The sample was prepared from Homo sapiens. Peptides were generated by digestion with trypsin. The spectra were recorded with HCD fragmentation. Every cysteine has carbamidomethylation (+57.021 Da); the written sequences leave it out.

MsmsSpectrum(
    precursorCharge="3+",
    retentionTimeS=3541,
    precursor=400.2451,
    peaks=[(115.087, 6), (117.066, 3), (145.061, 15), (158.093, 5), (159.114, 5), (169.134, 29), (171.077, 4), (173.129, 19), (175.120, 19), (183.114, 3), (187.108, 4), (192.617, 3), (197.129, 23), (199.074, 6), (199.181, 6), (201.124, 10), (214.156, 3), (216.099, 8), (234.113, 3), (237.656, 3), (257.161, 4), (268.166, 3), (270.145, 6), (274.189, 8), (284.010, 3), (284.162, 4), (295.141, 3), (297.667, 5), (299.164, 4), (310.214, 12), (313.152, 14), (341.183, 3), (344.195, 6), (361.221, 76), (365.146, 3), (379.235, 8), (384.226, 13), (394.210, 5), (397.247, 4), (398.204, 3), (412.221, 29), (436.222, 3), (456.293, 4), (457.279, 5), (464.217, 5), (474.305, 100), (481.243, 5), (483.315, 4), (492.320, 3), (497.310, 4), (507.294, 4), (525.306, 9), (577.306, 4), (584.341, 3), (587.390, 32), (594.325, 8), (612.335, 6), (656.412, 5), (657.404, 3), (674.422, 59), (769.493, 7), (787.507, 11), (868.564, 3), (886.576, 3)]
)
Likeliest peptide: SGAPVLSLLSVR
Est. probability: 99%
Formula: C53H95N15O16
Monoisotopic mass: 1197.7081 Da
Error: +4.5 ppm
Bond coverage: 10 of 11
Species: Homo sapiens
Order not fixed by the main ion series: S1-G2
Fragment matches: y4+ at 474.305, y3+ at 361.221, y6+ at 674.422, y5+ at 587.390, int PV-CO at 169.134, b5+ at 412.221, int PV at 197.129, int LS-CO at 173.129, y1+ at 175.120, b2+ at 145.061, b4+ at 313.152, a5+ at 384.226, int PVL at 310.214, y7+ at 787.507, int LS at 201.124, b6+ at 525.306, y2+ at 274.189, b7-H2O+ at 594.325, b3+ at 216.099, y7-H2O+ at 769.493, b7+ at 612.335, y3-NH3+ at 344.195, y1-NH3+ at 158.093, y4-NH3+ at 457.279, b5-H2O+ at 394.210, int SV-CO at 159.114, y6-H2O+ at 656.412, y4-H2O+ at 456.293, int SV at 187.108, int PVLS at 397.247, a6+ at 497.310, y2-NH3+ at 257.161, y9-H2O++ at 483.315, b6-H2O+ at 507.294, y4++ at 237.656, a2+ at 117.066, y9++ at 492.320, y8-H2O+ at 868.564, y8+ at 886.576, int LS-H2O at 183.114, b4-H2O+ at 295.141, int APV at 268.166, a7+ at 584.341